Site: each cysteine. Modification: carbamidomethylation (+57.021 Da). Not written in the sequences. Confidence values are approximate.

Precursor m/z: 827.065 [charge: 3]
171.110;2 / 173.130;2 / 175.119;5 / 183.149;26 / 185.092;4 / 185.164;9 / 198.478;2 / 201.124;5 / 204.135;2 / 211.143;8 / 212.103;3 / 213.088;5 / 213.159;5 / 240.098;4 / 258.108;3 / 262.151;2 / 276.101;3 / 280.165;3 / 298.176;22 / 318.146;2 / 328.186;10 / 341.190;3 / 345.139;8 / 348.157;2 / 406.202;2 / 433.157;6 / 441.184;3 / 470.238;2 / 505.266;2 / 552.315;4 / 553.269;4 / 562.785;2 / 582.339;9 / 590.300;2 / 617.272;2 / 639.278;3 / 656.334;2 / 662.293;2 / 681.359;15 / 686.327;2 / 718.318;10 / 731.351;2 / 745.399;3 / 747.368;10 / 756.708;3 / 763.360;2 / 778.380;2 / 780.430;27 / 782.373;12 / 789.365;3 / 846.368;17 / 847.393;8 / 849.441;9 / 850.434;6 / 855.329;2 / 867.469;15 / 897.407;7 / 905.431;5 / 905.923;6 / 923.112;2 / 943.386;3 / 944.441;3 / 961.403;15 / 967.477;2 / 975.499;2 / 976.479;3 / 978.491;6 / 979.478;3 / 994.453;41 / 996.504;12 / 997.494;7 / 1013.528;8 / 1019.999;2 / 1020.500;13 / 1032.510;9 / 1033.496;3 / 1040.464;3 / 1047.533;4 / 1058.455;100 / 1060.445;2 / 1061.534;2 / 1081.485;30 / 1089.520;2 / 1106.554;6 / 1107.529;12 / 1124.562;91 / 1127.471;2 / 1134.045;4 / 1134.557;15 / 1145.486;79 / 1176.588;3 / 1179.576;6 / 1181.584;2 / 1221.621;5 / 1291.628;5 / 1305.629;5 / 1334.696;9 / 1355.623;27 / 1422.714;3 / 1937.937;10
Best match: KFYLEVSEQPISPDGATM(+15.99)EHGK (prob. 0.99)
Modified residues: oxidation on M18; Intensity explained: 74%; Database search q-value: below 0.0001; From protein: Multicopper oxidase (SMACR_03042, A0A8S8ZTW7); Measured neutral mass: 2478.173 Da; Order not fixed by the main ion series: K1-L4, G21-K22
Peak assignments: [(204.135, "y2+"), (341.190, "y3+"), (470.238, "y4+"), (617.272, "y5+"), (718.318, "y6+"), (789.365, "y7+"), (846.368, "y8+"), (961.403, "y9+"), (1058.455, "y10+"), (1145.486, "y11+"), (1355.623, "y13+"), (552.315, "b4+"), (681.359, "b5+"), (780.430, "b6+"), (867.469, "b7+"), (996.504, "b8+"), (1124.562, "b9+"), (562.785, "b9++"), (1221.621, "b10+"), (1334.696, "b11+"), (553.269, "y5-CH4SO+"), (782.373, "y8-CH4SO+"), (897.407, "y9-CH4SO+"), (943.386, "y9-H2O+"), (994.453, "y10-CH4SO+"), (1081.485, "y11-CH4SO+"), (1127.471, "y11-H2O+"), (1291.628, "y13-CH4SO+"), (849.441, "b7-H2O+"), (850.434, "b7-NH3+"), (978.491, "b8-H2O+"), (979.478, "b8-NH3+"), (1106.554, "b9-H2O+"), (1107.529, "b9-NH3+"), (173.130, "int. IS-CO"), (183.149, "int. PI-CO"), (185.092, "int. SP"), (201.124, "int. IS"), (211.143, "int. PI"), (213.088, "int. PD"), (240.098, "int. EQ-H2O"), (258.108, "int. EQ"), (280.165, "int. PIS-H2O"), (298.176, "int. PIS"), (345.139, "int. SEQ"), (505.266, "int. YLEV")]

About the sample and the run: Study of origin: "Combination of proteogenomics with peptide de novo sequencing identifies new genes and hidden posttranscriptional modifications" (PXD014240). Species sampled: Sordaria macrospora. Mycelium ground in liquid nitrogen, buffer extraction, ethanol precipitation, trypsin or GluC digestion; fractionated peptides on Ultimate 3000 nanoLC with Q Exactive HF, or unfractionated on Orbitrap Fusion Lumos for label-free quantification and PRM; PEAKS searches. Experimental condition: strain: R19027 (wild type); genotype: wild type; genome: PRJNA391581; material: mycelium; time: 7 days; medium: BMM liquid medium; method: trypsin digestion, pH 8. Digestion was done with trypsin.